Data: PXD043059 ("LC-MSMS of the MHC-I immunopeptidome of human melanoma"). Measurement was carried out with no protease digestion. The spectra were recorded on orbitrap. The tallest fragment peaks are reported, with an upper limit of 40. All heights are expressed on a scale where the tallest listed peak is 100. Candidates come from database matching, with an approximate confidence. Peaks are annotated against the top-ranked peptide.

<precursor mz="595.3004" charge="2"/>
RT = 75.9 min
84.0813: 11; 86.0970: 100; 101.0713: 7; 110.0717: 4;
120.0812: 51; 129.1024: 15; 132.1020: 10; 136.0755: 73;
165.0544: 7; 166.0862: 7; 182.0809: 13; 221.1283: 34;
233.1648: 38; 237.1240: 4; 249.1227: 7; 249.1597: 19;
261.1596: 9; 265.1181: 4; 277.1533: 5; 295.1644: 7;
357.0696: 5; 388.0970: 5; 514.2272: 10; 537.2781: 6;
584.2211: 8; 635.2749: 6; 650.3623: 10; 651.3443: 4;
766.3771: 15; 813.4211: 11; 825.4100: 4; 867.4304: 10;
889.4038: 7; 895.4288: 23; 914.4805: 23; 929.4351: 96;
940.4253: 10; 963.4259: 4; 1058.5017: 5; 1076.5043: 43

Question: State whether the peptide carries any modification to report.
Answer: None to report.

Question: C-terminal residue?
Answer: Leucine or isoleucine, symbol L/I.

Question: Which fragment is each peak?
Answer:
* 132.1020 = y1 +L
* 295.1644 = y2 +Y
* 651.3443 = y5 +RAE
* 929.4351 = y7 +YD
* 1076.5043 = y8 +F
* 261.1596 = b2 +IF
* 895.4288 = b7
* 1058.5017 = b8 +Y
* 277.1533 = y2-18
* 233.1648 = a2
* 867.4304 = a7
* 86.0970 = L/I immonium
* 120.0812 = F immonium
* 136.0755 = Y immonium

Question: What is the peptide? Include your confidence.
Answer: {"IFYDRAEYL": "high, 99%"}

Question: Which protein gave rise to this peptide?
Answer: Helicase MOV-10 (MOV10, Q9HCE1), residues 110 to 118.

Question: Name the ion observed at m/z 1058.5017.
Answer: The ion observed at m/z 1058.5017 is b8. It represents the first 8 residues (IFYDRAEY), charge 1+.

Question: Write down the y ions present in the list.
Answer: y1, y2, y5, y7 and y8.

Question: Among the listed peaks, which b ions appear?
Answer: b2, b7 and b8.